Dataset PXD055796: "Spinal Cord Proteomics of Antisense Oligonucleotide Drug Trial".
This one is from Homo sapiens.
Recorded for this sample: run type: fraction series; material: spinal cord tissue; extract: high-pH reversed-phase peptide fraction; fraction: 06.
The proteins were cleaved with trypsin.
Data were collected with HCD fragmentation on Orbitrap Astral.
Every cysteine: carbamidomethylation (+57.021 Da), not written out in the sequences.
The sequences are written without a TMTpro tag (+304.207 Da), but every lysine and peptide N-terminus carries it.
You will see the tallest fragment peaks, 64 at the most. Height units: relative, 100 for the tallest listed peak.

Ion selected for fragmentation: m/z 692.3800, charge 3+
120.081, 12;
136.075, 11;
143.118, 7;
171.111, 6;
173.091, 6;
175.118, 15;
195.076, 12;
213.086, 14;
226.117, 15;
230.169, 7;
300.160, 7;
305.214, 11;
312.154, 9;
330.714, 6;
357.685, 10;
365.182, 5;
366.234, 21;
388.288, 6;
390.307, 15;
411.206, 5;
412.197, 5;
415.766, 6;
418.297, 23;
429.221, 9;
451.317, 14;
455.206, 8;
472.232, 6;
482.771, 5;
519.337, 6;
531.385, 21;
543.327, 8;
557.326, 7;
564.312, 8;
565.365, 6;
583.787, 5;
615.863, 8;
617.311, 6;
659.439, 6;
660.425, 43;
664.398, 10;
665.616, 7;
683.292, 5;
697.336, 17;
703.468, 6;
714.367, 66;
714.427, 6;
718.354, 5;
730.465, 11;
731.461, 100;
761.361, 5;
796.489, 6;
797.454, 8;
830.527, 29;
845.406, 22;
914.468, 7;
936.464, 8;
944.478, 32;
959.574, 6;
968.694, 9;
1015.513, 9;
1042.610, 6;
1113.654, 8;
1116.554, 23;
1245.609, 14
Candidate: LIEAVETAVMPQWQR, almost certain, 99%
Calculated monoisotopic mass: 2074.1206 Da
Error: -1.2 ppm
Share of listed intensity explained: 64%
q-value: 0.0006
From protein: Alanine--tRNA ligase, mitochondrial (AARS2, Q5JTZ9)
Residues: 827-841
Organism: Homo sapiens
Neutral mass: 2074.118 Da
Stretches of unproven order: Q12-Q14
Matched peaks: 143.12 is internal AV-CO; 171.11 is internal AV; 173.09 is internal TA; 175.12 is y1; 226.12 is internal PQ; 305.21 is tag ion; 357.69 is y5(2+); 390.31 is a1; 412.20 is internal PQW; 418.30 is b1; 472.23 is y3-NH3; 531.39 is b2; 617.31 is y4; 660.43 is b3; 697.34 is y5-NH3; 703.47 is a4; 714.37 is y5; 731.46 is b4; 830.53 is b5; 845.41 is y6; 944.48 is y7; 959.57 is b6; 1015.51 is y8; 1042.61 is b7-H2O; 1113.65 is b8-H2O; 1116.55 is y9; 1245.61 is y10